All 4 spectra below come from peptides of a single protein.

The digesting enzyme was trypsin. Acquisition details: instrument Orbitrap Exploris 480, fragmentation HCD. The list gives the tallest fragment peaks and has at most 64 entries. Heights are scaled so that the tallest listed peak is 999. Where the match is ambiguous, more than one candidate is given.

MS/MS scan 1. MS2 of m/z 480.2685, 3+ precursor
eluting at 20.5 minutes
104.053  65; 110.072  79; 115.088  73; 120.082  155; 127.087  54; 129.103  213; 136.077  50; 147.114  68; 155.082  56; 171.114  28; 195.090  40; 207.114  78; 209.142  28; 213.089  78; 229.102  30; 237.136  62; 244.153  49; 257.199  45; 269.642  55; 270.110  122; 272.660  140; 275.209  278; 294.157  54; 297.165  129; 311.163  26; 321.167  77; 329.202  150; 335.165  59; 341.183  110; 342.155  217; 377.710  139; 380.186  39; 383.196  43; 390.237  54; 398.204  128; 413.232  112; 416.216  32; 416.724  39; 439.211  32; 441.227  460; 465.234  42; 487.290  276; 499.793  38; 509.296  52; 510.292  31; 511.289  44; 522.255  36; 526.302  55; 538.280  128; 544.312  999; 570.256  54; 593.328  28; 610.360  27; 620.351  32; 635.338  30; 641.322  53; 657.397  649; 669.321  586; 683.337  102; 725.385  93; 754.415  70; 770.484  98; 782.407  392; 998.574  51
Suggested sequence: FGHVPMILGPDKK
Certainty: secure
Other contenders: none found
Assigned peaks: 544.31 y_5; 657.40 y_6; 669.32 b_6; 441.23 b_4; 782.41 b_7; 275.21 y_2; 487.29 y_4; 342.16 b_3; 129.10 y_1-18; 120.08 immonium F; 329.20 y_6^2+; 272.66 y_5^2+; 538.28 b_5; 398.20 internal GPDK; 270.11 internal GPD; 413.23 a_4; 341.18 internal PDK; 770.48 y_7; 110.07 immonium H; 213.09 internal PD; 754.42 a_7; 147.11 y_1; 104.05 immonium M; 237.14 internal HV; 335.17 b_6^2+; 155.08 internal GP; 526.30 y_5-18; 269.64 b_5^2+; 294.16 internal GHV; 127.09 internal GP-28; 390.24 y_3; 641.32 a_6; 998.57 y_9; 257.20 y_2-18; 383.20 internal LGPD; 465.23 internal HVPM; 195.09 internal GH; 499.79 y_9^2+; 229.10 internal PM; 171.11 internal LG; 209.14 internal HV-28

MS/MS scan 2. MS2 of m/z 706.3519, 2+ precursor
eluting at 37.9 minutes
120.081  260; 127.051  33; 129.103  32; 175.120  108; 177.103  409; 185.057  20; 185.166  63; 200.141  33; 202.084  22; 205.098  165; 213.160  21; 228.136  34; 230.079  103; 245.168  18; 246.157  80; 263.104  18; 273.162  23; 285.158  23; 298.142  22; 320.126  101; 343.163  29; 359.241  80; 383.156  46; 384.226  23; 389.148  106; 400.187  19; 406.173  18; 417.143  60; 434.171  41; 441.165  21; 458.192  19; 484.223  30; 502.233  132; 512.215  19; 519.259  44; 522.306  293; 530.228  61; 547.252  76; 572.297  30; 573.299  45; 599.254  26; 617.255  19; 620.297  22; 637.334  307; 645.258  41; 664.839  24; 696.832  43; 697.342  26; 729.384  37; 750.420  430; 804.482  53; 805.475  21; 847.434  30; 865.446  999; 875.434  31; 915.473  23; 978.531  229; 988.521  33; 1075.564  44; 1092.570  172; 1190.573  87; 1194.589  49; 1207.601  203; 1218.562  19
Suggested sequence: GFDNLDLDYLAR
Certainty: secure
Other contenders: none found
Assigned peaks: 865.45 y_7; 750.42 y_6; 177.10 a_2; 637.33 y_5; 522.31 y_4; 120.08 immonium F; 978.53 y_8; 1207.60 y_10; 1092.57 y_9; 205.10 b_2; 175.12 y_1; 230.08 internal DN; 320.13 b_3; 1190.57 y_10-17; 359.24 y_3; 246.16 y_2; 547.25 b_5; 530.23 b_5-17; 417.14 b_4-17; 519.26 a_5; 645.26 b_6-17; 434.17 b_4; 228.14 internal NL; 200.14 internal NL-28; 847.43 y_7-18; 343.16 internal DNL; 697.34 precursor-18^2+; 202.08 internal DN-28; 458.19 internal DNLD; 263.10 internal FD; 406.17 a_4

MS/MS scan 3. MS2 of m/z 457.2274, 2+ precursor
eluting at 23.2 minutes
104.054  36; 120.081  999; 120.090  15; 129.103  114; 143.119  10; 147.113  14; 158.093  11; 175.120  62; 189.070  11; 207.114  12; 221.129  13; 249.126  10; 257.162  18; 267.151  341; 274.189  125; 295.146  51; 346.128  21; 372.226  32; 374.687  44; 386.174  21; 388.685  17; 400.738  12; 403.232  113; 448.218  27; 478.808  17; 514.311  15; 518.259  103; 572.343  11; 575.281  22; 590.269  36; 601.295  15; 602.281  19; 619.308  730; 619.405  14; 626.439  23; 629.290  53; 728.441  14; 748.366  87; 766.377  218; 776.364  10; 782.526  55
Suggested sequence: FFTDEVR
Certainty: secure
Other contenders: none found
Assigned peaks: 120.08 immonium F; 619.31 y_5; 267.15 a_2; 766.38 y_6; 274.19 y_2; 403.23 y_3; 518.26 y_4; 748.37 y_6-18; 175.12 y_1; 295.15 b_2; 374.69 y_6-18^2+; 448.22 precursor-18^2+; 346.13 internal TDE; 602.28 y_5-17; 257.16 y_2-17; 601.30 y_5-18; 221.13 internal FT-28; 158.09 y_1-17; 249.13 internal FT

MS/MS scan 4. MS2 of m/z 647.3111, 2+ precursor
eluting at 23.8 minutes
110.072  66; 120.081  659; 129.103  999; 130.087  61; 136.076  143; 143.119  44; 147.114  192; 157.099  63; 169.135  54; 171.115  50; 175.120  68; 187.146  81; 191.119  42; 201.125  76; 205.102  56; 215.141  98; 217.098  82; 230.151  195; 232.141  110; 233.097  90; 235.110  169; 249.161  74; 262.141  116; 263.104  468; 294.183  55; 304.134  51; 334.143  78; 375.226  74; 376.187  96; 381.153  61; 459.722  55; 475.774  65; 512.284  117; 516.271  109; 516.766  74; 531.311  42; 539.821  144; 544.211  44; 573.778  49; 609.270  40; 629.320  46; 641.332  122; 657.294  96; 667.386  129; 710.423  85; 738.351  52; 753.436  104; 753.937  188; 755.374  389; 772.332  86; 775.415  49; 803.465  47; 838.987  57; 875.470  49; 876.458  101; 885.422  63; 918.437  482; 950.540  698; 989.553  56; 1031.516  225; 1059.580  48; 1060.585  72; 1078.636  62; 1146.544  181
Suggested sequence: FDLYNEHIDK
Certainty: secure
Other contenders: none found
Assigned peaks: 129.10 y_1-18; 120.08 immonium F; 918.44 y_7; 263.10 b_2; 755.37 y_6; 1031.52 y_8; 147.11 y_1; 1146.54 y_9; 235.11 a_2; 136.08 immonium Y; 641.33 y_5; 512.28 y_4; 262.14 y_2; 516.27 y_8^2+; 376.19 b_3; 375.23 y_3; 110.07 immonium H; 381.15 internal NEH; 130.09 y_1-17; 459.72 y_7^2+; 738.35 y_6-17; 573.78 y_9^2+

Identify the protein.
Glutamate--tRNA ligase (gltX, A0A4P6HHH1, Solidesulfovibrio carbinolicus).

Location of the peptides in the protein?
FDLYNEHIDK (80-89), FGHVPMILGPDKK (223-235), GFDNLDLDYLAR (330-341), FFTDEVR (380-386).

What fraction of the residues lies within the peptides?
42 of its 464 residues (9%).